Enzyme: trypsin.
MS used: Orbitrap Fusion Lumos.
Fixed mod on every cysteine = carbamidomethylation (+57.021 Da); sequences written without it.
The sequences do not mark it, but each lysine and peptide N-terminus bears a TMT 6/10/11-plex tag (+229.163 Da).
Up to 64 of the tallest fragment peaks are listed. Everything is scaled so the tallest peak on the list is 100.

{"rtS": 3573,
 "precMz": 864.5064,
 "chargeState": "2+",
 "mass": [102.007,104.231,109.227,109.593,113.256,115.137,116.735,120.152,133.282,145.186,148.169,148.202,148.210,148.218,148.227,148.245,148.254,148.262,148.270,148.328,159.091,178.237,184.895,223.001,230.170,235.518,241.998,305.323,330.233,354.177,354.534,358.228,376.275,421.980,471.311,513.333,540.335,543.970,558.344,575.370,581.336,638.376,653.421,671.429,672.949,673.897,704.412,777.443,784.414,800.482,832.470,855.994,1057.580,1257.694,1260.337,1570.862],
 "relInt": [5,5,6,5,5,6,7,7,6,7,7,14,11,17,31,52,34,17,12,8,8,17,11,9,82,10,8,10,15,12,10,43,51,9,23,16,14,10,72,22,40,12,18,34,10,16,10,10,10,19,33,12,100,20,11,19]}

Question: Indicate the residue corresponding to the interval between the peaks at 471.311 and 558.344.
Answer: A residue mass of 87.032, that of serine (S), matches the observed gap of 87.033.

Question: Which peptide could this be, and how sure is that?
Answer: QLSLPQQEAQK (prob. 99%)

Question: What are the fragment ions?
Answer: 230.170 = cleaved tag; 330.233 = a1; 354.177 = PQQ internal; 358.228 = b1; 376.275 = y1; 471.311 = b2; 540.335 = b3-H2O; 558.344 = b3; 575.370 = y3; 653.421 = b4-H2O; 671.429 = b4; 704.412 = y4; 832.470 = y5; 855.994 = prec-NH3(2+); 1057.580 = y7; 1257.694 = y9

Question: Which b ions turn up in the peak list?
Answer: b1, b2, b3 and b4.